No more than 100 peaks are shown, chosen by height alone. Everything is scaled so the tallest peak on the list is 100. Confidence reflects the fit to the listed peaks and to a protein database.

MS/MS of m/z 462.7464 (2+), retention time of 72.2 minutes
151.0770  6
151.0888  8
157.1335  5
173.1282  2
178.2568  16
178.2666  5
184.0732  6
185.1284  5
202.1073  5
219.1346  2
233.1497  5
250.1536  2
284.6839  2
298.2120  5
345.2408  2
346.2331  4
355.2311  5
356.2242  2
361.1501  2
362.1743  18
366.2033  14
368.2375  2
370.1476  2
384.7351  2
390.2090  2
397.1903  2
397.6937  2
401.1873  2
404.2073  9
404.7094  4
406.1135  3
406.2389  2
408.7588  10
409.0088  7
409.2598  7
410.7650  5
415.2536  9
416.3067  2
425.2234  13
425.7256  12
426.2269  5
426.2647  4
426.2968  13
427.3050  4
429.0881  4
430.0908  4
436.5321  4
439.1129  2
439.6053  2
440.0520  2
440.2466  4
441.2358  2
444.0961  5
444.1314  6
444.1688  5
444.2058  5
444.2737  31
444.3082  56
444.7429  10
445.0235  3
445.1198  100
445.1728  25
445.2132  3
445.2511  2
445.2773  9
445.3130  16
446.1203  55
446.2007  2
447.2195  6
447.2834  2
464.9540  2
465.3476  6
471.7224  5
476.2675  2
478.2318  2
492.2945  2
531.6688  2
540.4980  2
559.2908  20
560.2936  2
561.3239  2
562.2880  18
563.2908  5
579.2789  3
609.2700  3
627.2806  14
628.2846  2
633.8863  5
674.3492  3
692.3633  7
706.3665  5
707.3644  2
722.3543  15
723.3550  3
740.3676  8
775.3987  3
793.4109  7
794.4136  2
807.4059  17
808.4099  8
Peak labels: 219.1346 is y2 +TV, 366.2033 is y3 +F, 627.2806 is y6 +GGM(+15.99), 740.3676 is y7 +I, 185.1284 is b2 +AI, 298.2120 is b3 +I, 355.2311 is b4 +G, 559.2908 is b6 +GM(+15.99), 706.3665 is b7 +F, 807.4059 is b8 +T, 609.2700 is y6-H2O, 722.3543 is y7-H2O, 157.1335 is a2, 560.2936 is b6 iso1, 628.2846 is y6 iso1, 707.3644 is b7 iso1, 723.3550 is y7-H2O iso1, 808.4099 is b8 iso1
Top hit: AIIGGM(+15.99)FTV
Estimated probability: 0.99
PTMs: oxidation on M6
Formula: C42H69N9O12S
Calculated mass: 923.4786 Da
Mass error: -0.4 ppm
Cleavages seen: 6 of 8
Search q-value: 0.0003
Protein's organism: Homo sapiens
Order not shown by the fragments: A1-I2, G5-M6
Another precursor seems to contribute: SLYGGTITI, 2+, precursor 462.76. Ions: 233.1497 is y2, 346.2331 is y3, 447.2834 is y4, 478.2318 is b5, 561.3239 is y6, 579.2789 is b6, 692.3633 is b7, 793.4109 is b8

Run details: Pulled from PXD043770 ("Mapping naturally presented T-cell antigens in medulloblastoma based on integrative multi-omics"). The sample is from Homo sapiens. Experimental condition: material: brain tumor tissue; clinical group: medulloblastoma; extract: HLA class I immunoprecipitation (W6/32). These are peptides measured without any protease digest. The peptide ions were fragmented by CID; the mass spectrometer was Orbitrap Fusion Lumos.